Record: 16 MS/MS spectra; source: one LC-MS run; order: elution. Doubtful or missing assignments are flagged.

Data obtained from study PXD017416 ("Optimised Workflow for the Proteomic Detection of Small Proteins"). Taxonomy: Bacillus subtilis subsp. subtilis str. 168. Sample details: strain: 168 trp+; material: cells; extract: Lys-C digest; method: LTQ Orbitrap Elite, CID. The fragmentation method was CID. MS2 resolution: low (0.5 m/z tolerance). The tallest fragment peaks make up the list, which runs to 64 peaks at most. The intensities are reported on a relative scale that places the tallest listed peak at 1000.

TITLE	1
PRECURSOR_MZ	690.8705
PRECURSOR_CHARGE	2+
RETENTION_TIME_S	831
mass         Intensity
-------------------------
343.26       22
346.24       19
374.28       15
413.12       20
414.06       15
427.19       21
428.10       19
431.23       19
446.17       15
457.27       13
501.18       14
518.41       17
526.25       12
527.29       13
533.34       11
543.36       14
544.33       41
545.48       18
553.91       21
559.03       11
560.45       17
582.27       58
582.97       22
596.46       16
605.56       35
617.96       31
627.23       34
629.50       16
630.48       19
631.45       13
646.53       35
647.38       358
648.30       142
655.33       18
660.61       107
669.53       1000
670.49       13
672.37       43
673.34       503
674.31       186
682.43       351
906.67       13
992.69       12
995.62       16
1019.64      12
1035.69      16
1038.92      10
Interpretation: unassigned

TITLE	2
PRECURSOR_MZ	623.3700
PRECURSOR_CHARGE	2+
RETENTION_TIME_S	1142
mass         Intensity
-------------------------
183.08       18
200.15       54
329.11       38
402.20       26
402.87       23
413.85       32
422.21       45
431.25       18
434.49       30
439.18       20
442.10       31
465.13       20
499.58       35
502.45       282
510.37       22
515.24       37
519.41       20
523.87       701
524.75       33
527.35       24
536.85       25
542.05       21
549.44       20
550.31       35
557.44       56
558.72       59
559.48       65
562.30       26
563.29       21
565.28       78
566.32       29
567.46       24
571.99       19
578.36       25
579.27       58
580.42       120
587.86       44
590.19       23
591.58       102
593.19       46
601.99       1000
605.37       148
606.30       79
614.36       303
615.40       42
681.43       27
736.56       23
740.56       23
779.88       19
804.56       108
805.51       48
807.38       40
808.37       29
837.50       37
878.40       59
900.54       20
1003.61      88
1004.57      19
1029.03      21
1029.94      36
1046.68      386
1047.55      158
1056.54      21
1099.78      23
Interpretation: AKPAAAK(+43.01)GVYVK
Estimated probability: 90%
Alternatives: nothing close
Molecular formula: C57H96N16O15
Monoisotopic mass: 1244.7241 Da
Assignments: 183.08 is b2-NH3; 200.15 is b2; 422.21 is b5-NH3; 439.18 is b5; 510.37 is b6; 523.87 is y10++; 565.28 is y5; 566.32 is y5 isotope; 614.36 is p-H2O++; 681.43 is b7; 807.38 is y7; 837.50 is b9; 878.40 is y8; 1046.68 is y10; 1047.55 is y10 isotope

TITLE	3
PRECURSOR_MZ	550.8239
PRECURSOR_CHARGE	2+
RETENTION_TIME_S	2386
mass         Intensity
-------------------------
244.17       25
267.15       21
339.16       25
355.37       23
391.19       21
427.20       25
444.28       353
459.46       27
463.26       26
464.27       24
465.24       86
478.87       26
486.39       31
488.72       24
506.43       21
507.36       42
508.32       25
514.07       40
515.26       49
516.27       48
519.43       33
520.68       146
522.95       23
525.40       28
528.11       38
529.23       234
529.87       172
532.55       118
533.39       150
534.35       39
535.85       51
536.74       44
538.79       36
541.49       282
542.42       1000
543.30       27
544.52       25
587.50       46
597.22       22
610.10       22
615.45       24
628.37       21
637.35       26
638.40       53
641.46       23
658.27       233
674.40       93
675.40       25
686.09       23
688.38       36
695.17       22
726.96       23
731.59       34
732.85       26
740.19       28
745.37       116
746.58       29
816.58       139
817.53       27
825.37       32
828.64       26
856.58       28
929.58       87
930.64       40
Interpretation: (+43.01)-KLAASAGIGAAK
Estimated probability: 80%
Alternatives: K(+43.01)LAASAGIGAAK, probability 5%
The peaks do not settle the modification site.
Assignments (top candidate): 267.15 is b2-H2O; 339.16 is b3-NH3; 427.20 is b4; 459.46 is y5; 465.24 is y11++; 486.39 is a5; 587.50 is y7; 674.40 is y8; 675.40 is y8 isotope; 745.37 is y9; 816.58 is y10; 817.53 is y10 isotope; 929.58 is y11; 930.64 is y11 isotope

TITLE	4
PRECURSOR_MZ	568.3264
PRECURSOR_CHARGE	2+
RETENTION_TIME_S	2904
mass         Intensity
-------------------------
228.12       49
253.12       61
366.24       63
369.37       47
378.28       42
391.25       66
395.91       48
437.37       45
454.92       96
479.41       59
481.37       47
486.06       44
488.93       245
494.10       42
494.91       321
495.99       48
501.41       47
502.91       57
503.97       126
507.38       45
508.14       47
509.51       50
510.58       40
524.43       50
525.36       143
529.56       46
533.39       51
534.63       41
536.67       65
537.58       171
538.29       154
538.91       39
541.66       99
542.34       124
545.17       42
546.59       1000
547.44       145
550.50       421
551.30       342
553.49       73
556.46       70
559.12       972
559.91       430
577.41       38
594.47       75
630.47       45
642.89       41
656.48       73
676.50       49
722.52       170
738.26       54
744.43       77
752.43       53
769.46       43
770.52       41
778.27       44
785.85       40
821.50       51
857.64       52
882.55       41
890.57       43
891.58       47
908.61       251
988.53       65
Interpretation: LNSVQLK(+43.01)YK
Estimated probability: 80%
Alternatives: LNSVQLKYK(+43.01), probability 10%
The peaks do not settle the modification site.
Assignments (top candidate): 228.12 is b2; 454.92 is y7++; 481.37 is y3; 524.43 is b5-H2O; 525.36 is b5-NH3; 542.34 is b5; 559.12 is p-H2O++; 577.41 is y4-NH3; 594.47 is y4; 722.52 is y5; 821.50 is y6; 890.57 is y7-H2O; 891.58 is y7-NH3; 908.61 is y7

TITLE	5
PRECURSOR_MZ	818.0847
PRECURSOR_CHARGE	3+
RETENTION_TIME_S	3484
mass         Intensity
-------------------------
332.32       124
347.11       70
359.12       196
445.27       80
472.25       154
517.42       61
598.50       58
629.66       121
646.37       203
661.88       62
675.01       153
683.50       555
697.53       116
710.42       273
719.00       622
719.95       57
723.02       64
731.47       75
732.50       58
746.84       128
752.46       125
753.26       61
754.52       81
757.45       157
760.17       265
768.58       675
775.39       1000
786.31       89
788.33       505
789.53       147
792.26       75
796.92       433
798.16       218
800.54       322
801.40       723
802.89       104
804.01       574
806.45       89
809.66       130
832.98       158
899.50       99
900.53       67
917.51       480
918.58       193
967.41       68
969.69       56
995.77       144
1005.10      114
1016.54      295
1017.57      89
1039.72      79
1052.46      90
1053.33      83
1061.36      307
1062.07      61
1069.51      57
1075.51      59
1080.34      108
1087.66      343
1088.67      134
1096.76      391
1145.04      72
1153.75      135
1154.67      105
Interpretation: HHNTYVTNLNK(+43.01)AVEGNTALANK
Estimated probability: 90%
Alternatives: nothing close
Molecular formula: C104H166N34O35
Monoisotopic mass: 2451.2255 Da
Assignments: 332.32 is y3; 445.27 is y4; 472.25 is b4-H2O; 629.66 is y12++; 683.50 is b11++; 719.00 is b12++; 731.47 is y7; 752.46 is b6; 768.58 is b13++; 788.33 is y8; 789.53 is y8 isotope; 800.54 is y15++; 832.98 is b14++; 899.50 is y9-H2O; 917.51 is y9; 967.41 is b8; 1016.54 is y10; 1017.57 is y10 isotope; 1061.36 is b19++; 1069.51 is y11-H2O; 1087.66 is y11; 1088.67 is y11 isotope; 1096.76 is b20++; 1153.75 is b21++

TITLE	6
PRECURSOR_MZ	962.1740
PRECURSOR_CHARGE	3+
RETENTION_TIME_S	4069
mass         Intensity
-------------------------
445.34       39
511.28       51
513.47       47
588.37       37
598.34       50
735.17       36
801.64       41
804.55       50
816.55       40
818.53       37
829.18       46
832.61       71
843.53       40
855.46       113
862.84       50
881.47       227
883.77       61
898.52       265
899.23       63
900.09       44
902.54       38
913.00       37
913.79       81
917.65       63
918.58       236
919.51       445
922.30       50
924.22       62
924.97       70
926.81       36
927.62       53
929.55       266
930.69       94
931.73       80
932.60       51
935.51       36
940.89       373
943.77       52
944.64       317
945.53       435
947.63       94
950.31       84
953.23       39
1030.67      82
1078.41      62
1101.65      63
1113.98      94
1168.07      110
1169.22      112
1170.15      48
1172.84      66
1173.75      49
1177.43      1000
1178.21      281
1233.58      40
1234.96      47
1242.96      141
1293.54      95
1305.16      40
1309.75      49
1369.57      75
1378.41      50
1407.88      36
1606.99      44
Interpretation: IGQTMPTALRETGEGGLAATPTGRELEK
Estimated probability: 65%
Alternatives: IGQTMPTALRETGQGGLAATPTGRELEK with an M+1 precursor, probability 25%
The fragments do not clearly separate these candidates.
Assignments (top candidate): 832.61 is y7; 913.79 is b9 or b27+++; 929.55 is y8; 930.69 is y8 isotope; 1030.67 is y9; 1101.65 is y10; 1172.84 is y11; 1173.75 is y11 isotope; 1177.43 is y23++; 1242.96 is y24++; 1293.54 is y25++

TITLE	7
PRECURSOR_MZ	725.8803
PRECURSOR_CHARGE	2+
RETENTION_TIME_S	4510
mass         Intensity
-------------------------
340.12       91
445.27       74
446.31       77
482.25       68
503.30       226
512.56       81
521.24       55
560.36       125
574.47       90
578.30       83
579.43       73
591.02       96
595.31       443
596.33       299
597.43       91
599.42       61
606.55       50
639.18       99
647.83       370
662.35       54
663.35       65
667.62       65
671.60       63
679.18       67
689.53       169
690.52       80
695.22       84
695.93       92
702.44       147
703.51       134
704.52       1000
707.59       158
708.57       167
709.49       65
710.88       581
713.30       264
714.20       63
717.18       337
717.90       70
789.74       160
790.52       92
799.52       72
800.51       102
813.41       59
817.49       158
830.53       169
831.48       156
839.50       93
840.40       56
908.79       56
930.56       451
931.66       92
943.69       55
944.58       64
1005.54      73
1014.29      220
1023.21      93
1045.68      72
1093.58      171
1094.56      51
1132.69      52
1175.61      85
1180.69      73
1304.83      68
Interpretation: (+43.01)-INSYLQEGKVEK
Estimated probability: 85%
Alternatives: nothing close
Molecular formula: C63H103N17O22
Monoisotopic mass: 1449.7464 Da
Assignments: 340.12 is b3-H2O; 503.30 is y4 or b4-H2O; 521.24 is b4; 560.36 is y5; 591.02 is y10++; 647.83 is y11++; 689.53 is y6; 690.52 is y6 isotope; 717.18 is p-H2O++; 799.52 is y7-H2O; 800.51 is y7-NH3; 817.49 is y7; 930.56 is y8; 931.66 is y8 isotope; 1093.58 is y9; 1094.56 is y9 isotope; 1175.61 is b10; 1180.69 is y10

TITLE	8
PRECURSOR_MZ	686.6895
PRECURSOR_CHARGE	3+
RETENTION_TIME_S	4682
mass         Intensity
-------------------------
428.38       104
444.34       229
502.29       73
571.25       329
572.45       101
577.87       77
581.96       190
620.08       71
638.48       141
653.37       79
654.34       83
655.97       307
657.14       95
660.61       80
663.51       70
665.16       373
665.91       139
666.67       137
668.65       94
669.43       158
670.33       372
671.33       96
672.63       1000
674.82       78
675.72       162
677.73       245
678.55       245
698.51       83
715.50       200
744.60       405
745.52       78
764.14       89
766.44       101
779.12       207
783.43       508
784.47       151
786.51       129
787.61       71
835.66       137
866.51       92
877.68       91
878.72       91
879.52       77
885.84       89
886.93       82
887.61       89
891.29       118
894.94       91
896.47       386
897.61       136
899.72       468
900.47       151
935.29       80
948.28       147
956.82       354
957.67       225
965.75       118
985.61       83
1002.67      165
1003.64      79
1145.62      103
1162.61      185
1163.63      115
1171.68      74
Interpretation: (+43.01)-ARNADVLIC(+57.02)DTAGRLQNK
Estimated probability: 70%
Alternatives: nothing close
Assignments: 444.34 is y8++; 502.29 is y4; 571.25 is b5; 581.96 is y10++; 638.48 is y11++; 653.37 is b6-NH3; 663.51 is b12-H2O++; 670.33 is b6; 671.33 is b6 isotope; 672.63 is b12++; 715.50 is y6; 744.60 is y13++; 766.44 is b7-NH3; 779.12 is b14++; 783.43 is b7; 784.47 is b7 isotope; 786.51 is y7; 787.61 is y7 isotope; 835.66 is b15++; 887.61 is y8; 894.94 is y16++; 896.47 is b8; 897.61 is b8 isotope; 899.72 is b16++; 956.82 is b17++; 1002.67 is y9; 1003.64 is y9 isotope; 1162.61 is y10; 1163.63 is y10 isotope; 1171.68 is b10

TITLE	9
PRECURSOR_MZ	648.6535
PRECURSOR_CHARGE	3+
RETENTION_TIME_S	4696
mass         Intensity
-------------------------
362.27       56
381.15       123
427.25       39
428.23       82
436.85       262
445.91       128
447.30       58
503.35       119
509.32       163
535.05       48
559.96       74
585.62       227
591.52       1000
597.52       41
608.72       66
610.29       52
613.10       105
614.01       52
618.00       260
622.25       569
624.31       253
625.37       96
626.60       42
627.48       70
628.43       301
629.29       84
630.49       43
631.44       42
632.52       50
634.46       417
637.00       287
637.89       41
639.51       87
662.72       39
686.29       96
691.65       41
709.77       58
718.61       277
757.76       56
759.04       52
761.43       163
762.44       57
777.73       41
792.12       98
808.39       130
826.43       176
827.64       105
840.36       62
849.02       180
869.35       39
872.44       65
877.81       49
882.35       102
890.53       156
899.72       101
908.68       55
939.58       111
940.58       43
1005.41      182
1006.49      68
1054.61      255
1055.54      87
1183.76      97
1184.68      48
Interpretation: (+43.01)-EVRLSPTIDEHDFNTK
Estimated probability: 85%
Alternatives: nothing close
Molecular formula: C83H130N24O30
Monoisotopic mass: 1942.9385 Da
Assignments: 362.27 is y3; 381.15 is y6++; 428.23 is b3; 445.91 is y7++; 503.35 is y8++; 509.32 is y4; 559.96 is y9++; 591.52 is y15+++; 624.31 is y5; 625.37 is y5 isotope; 628.43 is b5; 629.29 is b5 isotope; 718.61 is b12++; 759.04 is y13++; 761.43 is y6; 762.44 is y6 isotope; 792.12 is b13++; 808.39 is b7-H2O; 826.43 is b7; 849.02 is b14++; 872.44 is y7-H2O; 890.53 is y7; 899.72 is b15++; 939.58 is b8; 940.58 is b8 isotope; 1005.41 is y8; 1006.49 is y8 isotope; 1054.61 is b9; 1055.54 is b9 isotope; 1183.76 is b10; 1184.68 is b10 isotope

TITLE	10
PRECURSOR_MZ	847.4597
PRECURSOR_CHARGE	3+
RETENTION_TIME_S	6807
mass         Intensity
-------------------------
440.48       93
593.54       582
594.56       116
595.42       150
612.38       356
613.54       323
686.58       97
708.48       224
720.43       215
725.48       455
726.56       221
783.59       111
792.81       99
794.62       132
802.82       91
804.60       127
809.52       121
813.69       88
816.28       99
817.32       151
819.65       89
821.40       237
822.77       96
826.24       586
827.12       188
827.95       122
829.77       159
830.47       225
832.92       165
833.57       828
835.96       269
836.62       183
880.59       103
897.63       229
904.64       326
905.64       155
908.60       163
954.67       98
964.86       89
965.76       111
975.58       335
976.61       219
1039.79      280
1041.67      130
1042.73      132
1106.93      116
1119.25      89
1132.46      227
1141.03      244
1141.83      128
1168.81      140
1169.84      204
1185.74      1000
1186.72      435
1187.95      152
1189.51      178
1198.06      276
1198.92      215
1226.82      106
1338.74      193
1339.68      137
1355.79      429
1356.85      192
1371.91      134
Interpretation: (+43.01)-REVAIITAGSQGEPLAALTRMANK
Estimated probability: 75%
Alternatives: nothing close
Assignments: 593.54 is y11++; 595.42 is b5-NH3; 612.38 is b5; 686.58 is y13++; 708.48 is b6-NH3; 720.43 is y6; 725.48 is b6; 726.56 is b6 isotope; 783.59 is b15++; 809.52 is b7-NH3; 822.77 is y16++; 833.57 is y7; 880.59 is b8-NH3; 897.63 is b8; 904.64 is y8; 905.64 is y8 isotope; 908.60 is y18++; 954.67 is b9; 975.58 is y9; 976.61 is y9 isotope; 1039.79 is b20++; 1041.67 is b10; 1106.93 is y22++; 1185.74 is y11; 1186.72 is y11 isotope; 1226.82 is b12; 1355.79 is b13; 1356.85 is b13 isotope; 1371.91 is y13

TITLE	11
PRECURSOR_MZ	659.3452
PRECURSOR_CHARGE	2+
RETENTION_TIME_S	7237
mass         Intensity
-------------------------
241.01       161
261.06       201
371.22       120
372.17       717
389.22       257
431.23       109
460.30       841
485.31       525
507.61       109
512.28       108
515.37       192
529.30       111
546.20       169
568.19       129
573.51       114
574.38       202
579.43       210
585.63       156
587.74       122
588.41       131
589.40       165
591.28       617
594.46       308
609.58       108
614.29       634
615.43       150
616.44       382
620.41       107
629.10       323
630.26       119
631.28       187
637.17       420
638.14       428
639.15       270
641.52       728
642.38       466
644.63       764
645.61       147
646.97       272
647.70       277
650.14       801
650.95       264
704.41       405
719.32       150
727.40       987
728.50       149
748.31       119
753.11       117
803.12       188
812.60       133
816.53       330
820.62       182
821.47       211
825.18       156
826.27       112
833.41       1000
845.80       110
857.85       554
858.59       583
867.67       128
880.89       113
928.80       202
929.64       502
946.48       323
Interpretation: (+43.01)-SQLIELMAQNK
Estimated probability: 90%
Alternatives: nothing close
Molecular formula: C55H96N16O19S
Monoisotopic mass: 1316.6758 Da
Assignments: 241.01 is b2-H2O; 261.06 is y2; 371.22 is y3-H2O; 372.17 is b3; 389.22 is y3; 460.30 is y4; 485.31 is b4; 591.28 is y5; 594.46 is y10++; 614.29 is b5; 615.43 is b5 isotope; 650.14 is p-H2O++; 704.41 is y6; 727.40 is b6; 728.50 is b6 isotope; 833.41 is y7; 946.48 is y8

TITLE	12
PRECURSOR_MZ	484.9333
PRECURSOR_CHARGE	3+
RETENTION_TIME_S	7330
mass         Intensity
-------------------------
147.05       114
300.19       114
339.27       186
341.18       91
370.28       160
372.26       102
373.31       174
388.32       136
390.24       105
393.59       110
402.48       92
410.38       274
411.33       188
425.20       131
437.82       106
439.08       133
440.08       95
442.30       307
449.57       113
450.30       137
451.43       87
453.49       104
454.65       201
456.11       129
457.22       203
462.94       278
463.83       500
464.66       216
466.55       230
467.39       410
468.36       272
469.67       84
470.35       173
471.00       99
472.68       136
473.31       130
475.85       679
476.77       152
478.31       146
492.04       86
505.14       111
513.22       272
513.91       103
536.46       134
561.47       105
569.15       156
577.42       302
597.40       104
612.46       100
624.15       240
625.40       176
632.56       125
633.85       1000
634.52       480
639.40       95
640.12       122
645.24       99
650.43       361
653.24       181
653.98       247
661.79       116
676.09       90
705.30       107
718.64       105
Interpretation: DAIQGFK(+43.01)NYLLK
Estimated probability: 85%
Alternatives: nothing close
Molecular formula: C67H105N17O19
Monoisotopic mass: 1451.7773 Da
Assignments: 147.05 is y1; 300.19 is b3; 373.31 is y3; 513.22 is y8++; 536.46 is y4; 577.42 is y9++; 597.40 is b10++; 633.85 is y10++; 650.43 is y5; 653.98 is b11++

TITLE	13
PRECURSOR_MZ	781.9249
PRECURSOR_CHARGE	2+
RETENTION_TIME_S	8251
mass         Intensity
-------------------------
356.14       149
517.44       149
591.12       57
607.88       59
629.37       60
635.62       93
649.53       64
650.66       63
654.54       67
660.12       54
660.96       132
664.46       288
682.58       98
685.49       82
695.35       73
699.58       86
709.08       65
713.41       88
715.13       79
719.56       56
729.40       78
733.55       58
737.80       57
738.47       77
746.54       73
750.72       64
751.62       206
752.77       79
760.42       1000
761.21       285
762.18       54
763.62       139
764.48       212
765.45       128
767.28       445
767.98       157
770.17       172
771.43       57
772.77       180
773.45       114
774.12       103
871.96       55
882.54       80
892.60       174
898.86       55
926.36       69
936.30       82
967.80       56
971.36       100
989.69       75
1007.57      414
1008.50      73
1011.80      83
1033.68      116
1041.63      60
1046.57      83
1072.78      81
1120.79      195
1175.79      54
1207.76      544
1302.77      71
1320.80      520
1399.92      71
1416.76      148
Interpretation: AK(+43.01)LSLDDLFEQIK
Estimated probability: 65%
Alternatives: (+43.01)-AKLSLDDLFEQIK, probability 25%
The peaks do not settle the modification site.
Assignments (top candidate): 356.14 is b3; 517.44 is y4; 654.54 is b6-NH3; 660.96 is y11++; 664.46 is y5; 746.54 is y12++; 760.42 is y6-NH3; 772.77 is p-H2O++; 882.54 is b8-NH3; 892.60 is y7; 989.69 is y8-H2O; 1007.57 is y8; 1008.50 is y8 isotope; 1046.57 is b9; 1120.79 is y9; 1175.79 is b10; 1207.76 is y10; 1302.77 is y11-H2O; 1320.80 is y11; 1399.92 is b12-NH3; 1416.76 is b12

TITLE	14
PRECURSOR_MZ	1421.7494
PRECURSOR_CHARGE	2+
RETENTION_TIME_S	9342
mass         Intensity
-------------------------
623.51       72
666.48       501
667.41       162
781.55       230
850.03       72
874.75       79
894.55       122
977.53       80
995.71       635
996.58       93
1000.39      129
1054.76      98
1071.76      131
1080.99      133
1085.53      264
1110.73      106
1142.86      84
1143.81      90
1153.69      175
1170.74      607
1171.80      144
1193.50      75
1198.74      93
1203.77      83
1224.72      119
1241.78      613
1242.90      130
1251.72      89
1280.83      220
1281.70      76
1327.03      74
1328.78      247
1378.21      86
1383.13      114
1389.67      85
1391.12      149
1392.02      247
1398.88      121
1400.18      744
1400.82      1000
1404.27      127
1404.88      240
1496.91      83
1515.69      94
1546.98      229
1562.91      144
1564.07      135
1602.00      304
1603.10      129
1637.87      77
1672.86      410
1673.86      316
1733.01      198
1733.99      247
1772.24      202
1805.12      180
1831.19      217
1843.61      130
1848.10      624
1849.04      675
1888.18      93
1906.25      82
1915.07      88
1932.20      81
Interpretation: (+43.01)-TIVTSEIGRAVASSFGLDTIDTLTGFK
Estimated probability: 65%
Alternatives: nothing close
Assignments: 666.48 is y6; 667.41 is y6 isotope; 781.55 is y7; 894.55 is y8; 977.53 is y9-H2O; 995.71 is y9; 996.58 is y9 isotope; 1000.39 is y19++; 1054.76 is b10-NH3; 1071.76 is b10; 1110.73 is y10; 1142.86 is a11; 1153.69 is b11-NH3; 1170.74 is b11; 1171.80 is b11 isotope; 1193.50 is y23++; 1224.72 is b12-NH3; 1241.78 is b12; 1242.90 is b12 isotope; 1280.83 is y12; 1281.70 is y12 isotope; 1328.78 is b13; 1398.88 is b14-NH3; 1496.91 is y14-H2O; 1562.91 is b15; 1564.07 is b15 isotope; 1602.00 is y15; 1603.10 is y15 isotope; 1672.86 is y16; 1673.86 is y16 isotope; 1733.01 is b17; 1733.99 is b17 isotope; 1848.10 is b18; 1849.04 is b18 isotope

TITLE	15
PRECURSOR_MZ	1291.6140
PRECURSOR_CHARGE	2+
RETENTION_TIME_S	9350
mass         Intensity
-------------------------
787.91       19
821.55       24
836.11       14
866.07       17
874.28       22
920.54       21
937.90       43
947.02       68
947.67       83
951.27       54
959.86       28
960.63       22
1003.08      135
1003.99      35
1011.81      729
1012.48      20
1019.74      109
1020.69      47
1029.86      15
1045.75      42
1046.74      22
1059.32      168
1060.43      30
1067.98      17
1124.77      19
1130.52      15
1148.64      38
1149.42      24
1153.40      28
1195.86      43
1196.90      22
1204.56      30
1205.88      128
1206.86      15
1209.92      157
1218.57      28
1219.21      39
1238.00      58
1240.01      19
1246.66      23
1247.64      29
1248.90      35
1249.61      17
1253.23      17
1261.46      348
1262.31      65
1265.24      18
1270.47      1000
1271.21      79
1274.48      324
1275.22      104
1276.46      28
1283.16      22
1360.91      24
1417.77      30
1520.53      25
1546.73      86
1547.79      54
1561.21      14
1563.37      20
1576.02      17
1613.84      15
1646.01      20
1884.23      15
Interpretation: (+43.01)-ELC(+57.02)DEYVNRIVEVVRSEMGLE
Estimated probability: 85%
Alternatives: nothing close
Molecular formula: C108H176N30O39S2
Monoisotopic mass: 2581.2152 Da
Assignments: 821.55 is y7; 920.54 is y8; 947.02 is y16++; 1011.81 is y17++; 1019.74 is y9; 1020.69 is y9 isotope; 1148.64 is y10; 1204.56 is b9-H2O; 1205.88 is y20++; 1247.64 is y11; 1360.91 is y12; 1417.77 is b11-NH3; 1546.73 is b12-NH3; 1547.79 is b12-NH3 isotope

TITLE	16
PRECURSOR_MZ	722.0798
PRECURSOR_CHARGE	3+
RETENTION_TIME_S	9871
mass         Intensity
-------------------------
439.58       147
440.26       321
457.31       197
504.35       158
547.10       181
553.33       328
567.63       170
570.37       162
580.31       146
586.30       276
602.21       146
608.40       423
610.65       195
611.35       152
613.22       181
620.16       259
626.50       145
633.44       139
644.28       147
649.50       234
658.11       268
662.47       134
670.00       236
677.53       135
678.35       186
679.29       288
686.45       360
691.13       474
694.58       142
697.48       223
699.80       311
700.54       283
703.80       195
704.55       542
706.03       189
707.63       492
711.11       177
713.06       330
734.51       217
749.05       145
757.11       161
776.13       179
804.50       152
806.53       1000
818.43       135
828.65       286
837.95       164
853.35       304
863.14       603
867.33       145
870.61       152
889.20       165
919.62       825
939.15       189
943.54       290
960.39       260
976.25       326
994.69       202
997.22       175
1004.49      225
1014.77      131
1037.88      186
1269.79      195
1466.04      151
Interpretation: (+43.01)-IGLILGSGLGILADEIENPVK
Estimated probability: 85%
Alternatives: nothing close
Molecular formula: C97H166N24O31
Monoisotopic mass: 2163.2151 Da
Assignments: 440.26 is b4; 457.31 is y4; 553.33 is b5; 586.30 is y5; 611.35 is b13++; 649.50 is y12++; 697.48 is b7; 706.03 is y13++; 734.51 is y14++; 806.53 is y16++; 828.65 is y7; 863.14 is y17++; 919.62 is y18++; 943.54 is y8; 960.39 is b19++; 976.25 is y19++; 1004.49 is y20++; 1014.77 is y9; 1466.04 is b15